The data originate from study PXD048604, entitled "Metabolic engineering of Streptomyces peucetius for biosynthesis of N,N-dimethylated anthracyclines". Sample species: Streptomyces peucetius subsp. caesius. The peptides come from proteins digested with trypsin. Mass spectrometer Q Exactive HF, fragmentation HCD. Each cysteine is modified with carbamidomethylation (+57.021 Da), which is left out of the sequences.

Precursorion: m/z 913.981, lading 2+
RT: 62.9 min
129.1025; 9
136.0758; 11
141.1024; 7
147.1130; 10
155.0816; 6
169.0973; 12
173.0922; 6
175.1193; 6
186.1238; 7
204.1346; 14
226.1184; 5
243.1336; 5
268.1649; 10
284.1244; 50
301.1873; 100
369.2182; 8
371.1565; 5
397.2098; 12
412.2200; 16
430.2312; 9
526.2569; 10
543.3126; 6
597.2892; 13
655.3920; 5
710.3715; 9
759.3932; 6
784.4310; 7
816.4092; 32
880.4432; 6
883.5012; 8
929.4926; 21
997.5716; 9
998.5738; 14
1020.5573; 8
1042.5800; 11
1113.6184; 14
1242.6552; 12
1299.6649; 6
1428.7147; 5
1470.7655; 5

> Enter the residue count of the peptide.
Length: 18 residues.

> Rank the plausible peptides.
TSPADLEALLGSEIEPGK
Match confidence: 90%
Close rivals: -

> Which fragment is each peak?
* 147.1130 = y1 +K
* 204.1346 = y2 +G
* 301.1873 = y3 +P
* 430.2312 = y4 +E
* 543.3126 = y5 +I
* 759.3932 = y7 +SE
* 816.4092 = y8 +G
* 929.4926 = y9 +L
* 1042.5800 = y10 +L
* 1113.6184 = y11 +A
* 1242.6552 = y12 +E
* 1470.7655 = y14 +DL
* 129.1025 = y1-H2O
* 186.1238 = y2-H2O
* 412.2200 = y4-H2O
* 880.4432 = b9-H2O
* 141.1024 = PA-CO internal
* 155.0816 = PG internal
* 169.0973 = PA internal
* 243.1336 = LE internal
* 284.1244 = PAD internal
* 371.1565 = SPAD internal
* 397.2098 = PADL internal
* 597.2892 = PADLEA internal

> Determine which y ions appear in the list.
y1, y2, y3, y4, y5, y7, y8, y9, y10, y11, y12 and y14.

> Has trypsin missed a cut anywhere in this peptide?
None.

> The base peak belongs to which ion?
m/z 301.1873 corresponds to y3, i.e. the last 3 residues (PGK), charge 1+.